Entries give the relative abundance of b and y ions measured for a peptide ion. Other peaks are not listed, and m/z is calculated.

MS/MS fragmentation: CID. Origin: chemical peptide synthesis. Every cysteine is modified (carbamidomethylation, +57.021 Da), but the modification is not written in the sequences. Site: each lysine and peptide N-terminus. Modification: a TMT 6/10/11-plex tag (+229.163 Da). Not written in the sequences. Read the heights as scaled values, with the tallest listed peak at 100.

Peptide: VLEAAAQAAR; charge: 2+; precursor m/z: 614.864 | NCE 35
175.119 | 3% = y1
246.156 | 1% = y2
317.193 | 2% = y3
329.239 | 38% = b1
329.685 | 3% = y7^2
442.323 | 22% = b2
445.252 | 5% = y4
516.289 | 9% = y5
571.365 | 48% = b3
587.326 | 15% = y6
642.402 | 22% = b4
658.363 | 51% = y7
713.440 | 40% = b5
784.477 | 23% = b6
787.406 | 39% = y8
900.490 | 100% = y9
912.535 | 19% = b7
983.572 | 17% = b8
1054.609 | 20% = b9

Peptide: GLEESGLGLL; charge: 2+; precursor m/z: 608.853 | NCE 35
245.186 | 6% = y2
302.207 | 11% = y3
472.313 | 11% = y5
529.318 | 28% = b3
559.345 | 11% = y6
658.361 | 17% = b4
745.393 | 6% = b5
802.414 | 6% = b6
915.498 | 39% = b7
972.520 | 100% = b8
1085.604 | 6% = b9

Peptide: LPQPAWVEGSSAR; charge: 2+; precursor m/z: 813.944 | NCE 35
343.254 | 34% = b1
477.242 | 12% = y5
530.265 | 2% = y10^2
568.366 | 13% = b3
606.284 | 4% = y6
642.820 | 3% = y12^2
665.418 | 2% = b4
705.353 | 6% = y7
736.456 | 6% = b5
891.432 | 6% = y8
922.535 | 5% = b6
962.469 | 3% = y9
1021.603 | 5% = b7
1059.522 | 36% = y10
1150.646 | 11% = b8
1187.580 | 2% = y11
1284.633 | 100% = y12
1452.768 | 2% = b12

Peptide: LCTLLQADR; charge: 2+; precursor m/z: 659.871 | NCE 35
290.146 | 3% = y2
343.254 | 23% = b1
361.183 | 4% = y3
489.242 | 9% = y4
503.285 | 12% = b2
602.326 | 14% = y5
604.333 | 20% = b3
715.410 | 12% = y6
717.417 | 47% = b4
816.457 | 15% = y7
830.501 | 41% = b5
958.559 | 36% = b6
976.488 | 50% = y8
1029.596 | 13% = b7
1144.623 | 100% = b8

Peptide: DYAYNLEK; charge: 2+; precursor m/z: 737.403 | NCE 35
345.197 | 82% = b1
376.276 | 92% = y1
505.318 | 57% = y2
508.260 | 78% = b2
579.298 | 100% = b3
618.402 | 50% = y3
732.445 | 4% = y4
742.361 | 27% = b4
856.404 | 70% = b5
895.509 | 98% = y5
966.546 | 69% = y6
969.488 | 51% = b6
1098.531 | 71% = b7
1129.609 | 72% = y7

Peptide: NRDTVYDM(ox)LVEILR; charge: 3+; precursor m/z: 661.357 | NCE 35
308.174 | 17% = b3^2
344.213 | 8% = b1
401.287 | 17% = y3
489.764 | 17% = b6^2
530.330 | 17% = y4
547.277 | 100% = b7^2
615.341 | 8% = b3
620.795 | 17% = b8^2
629.398 | 33% = y5
633.842 | 33% = y10^2
726.871 | 8% = b10^2
742.482 | 17% = y6
791.393 | 33% = b11^2
815.457 | 8% = b5
847.935 | 17% = b12^2
889.518 | 25% = y7
904.477 | 17% = b13^2

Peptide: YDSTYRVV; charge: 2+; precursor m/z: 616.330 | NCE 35
393.234 | 4% = b1
508.260 | 100% = b2
536.319 | 3% = y4
557.790 | 10% = b7^2
595.292 | 5% = b3
637.367 | 2% = y5
696.340 | 14% = b4
724.399 | 44% = y6
839.426 | 7% = y7
859.404 | 6% = b5

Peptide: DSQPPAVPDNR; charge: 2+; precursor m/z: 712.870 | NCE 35
289.162 | 72% = y2
345.197 | 17% = b1
404.189 | 5% = y3
432.229 | 13% = b2
433.230 | 2% = y8^2
501.242 | 24% = y4
560.288 | 74% = b3
600.310 | 5% = y5
657.341 | 7% = b4
671.347 | 3% = y6
768.400 | 10% = y7
825.430 | 16% = b6
865.453 | 82% = y8
924.499 | 58% = b7
993.511 | 5% = y9
1080.543 | 26% = y10
1136.578 | 100% = b9
1250.621 | 5% = b10

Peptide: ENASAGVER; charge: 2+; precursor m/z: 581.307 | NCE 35
175.119 | 30% = y1
230.629 | 20% = y4^2
304.162 | 6% = y2
345.182 | 4% = y7^2
359.213 | 31% = b1
402.204 | 2% = y8^2
403.230 | 4% = y3
460.251 | 13% = y4
473.256 | 28% = b2
531.289 | 15% = y5
544.293 | 28% = b3
618.321 | 19% = y6
631.325 | 27% = b4
689.358 | 25% = y7
702.362 | 29% = b5
759.383 | 76% = b6
803.401 | 67% = y8
858.452 | 74% = b7
987.494 | 100% = b8